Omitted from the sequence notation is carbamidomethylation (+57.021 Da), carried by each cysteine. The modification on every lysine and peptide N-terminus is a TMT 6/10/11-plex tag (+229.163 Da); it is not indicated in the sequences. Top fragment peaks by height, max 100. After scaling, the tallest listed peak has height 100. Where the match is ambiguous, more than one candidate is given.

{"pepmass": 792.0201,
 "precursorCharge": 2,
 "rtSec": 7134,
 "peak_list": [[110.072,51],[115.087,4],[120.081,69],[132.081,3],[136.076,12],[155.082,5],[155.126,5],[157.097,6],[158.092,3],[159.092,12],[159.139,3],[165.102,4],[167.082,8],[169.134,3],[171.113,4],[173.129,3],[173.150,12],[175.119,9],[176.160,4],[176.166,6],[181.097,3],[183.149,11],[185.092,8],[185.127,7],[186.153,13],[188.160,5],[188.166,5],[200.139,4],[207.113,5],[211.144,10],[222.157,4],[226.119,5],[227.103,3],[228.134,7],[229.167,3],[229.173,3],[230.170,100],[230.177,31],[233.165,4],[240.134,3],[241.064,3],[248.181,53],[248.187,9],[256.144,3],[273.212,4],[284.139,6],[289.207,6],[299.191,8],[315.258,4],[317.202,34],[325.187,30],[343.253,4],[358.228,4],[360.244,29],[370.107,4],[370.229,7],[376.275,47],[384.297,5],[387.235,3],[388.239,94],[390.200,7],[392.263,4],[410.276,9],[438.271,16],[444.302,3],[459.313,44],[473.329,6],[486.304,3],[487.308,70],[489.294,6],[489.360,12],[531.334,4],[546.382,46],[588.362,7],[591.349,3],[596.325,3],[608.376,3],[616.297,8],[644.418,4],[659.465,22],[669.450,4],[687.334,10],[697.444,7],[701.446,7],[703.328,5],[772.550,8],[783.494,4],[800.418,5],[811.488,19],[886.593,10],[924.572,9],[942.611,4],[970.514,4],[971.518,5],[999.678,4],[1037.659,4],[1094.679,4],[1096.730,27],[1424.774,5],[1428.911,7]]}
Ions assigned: 376.275: y1+ +K, 489.360: y2+ +L, 546.382: y3+ +G, 659.465: y4+ +I, 772.550: y5+ +L, 886.593: y6+ +N, 999.678: y7+ +L, 1096.730: y8+ +P, 317.202: b1+ +S, 388.239: b2+ +A, 487.308: b3+ +V, 697.444: b5+ +PL, 811.488: b6+ +N, 924.572: b7+ +L, 1037.659: b8+ +I, 1094.679: b9+ +G, 370.229: b2-H2O+, 289.207: a1+, 360.244: a2+, 459.313: a3+, 669.450: a5+, 783.494: a6+, 171.113: int(AV), 183.149: int(PL-CO), 200.139: int(LN-CO), 211.144: int(PL), 228.134: int(LN), 325.187: int(PLN), 438.271: int(PLNL), 608.376: int(PLNLIG), 230.170: cleaved tag
First choice: SAVPLNLIGLK [99%]
Modifications: only the fixed ones
Backbone bonds with an ion: 10 of 10

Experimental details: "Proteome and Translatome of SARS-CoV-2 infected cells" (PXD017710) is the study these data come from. Taxon: Homo sapiens. The sample: run type: fraction series; material: cells; fraction: 8. Cleavage enzyme: trypsin. Tandem mass spectra were obtained on Q Exactive HF by means of HCD fragmentation.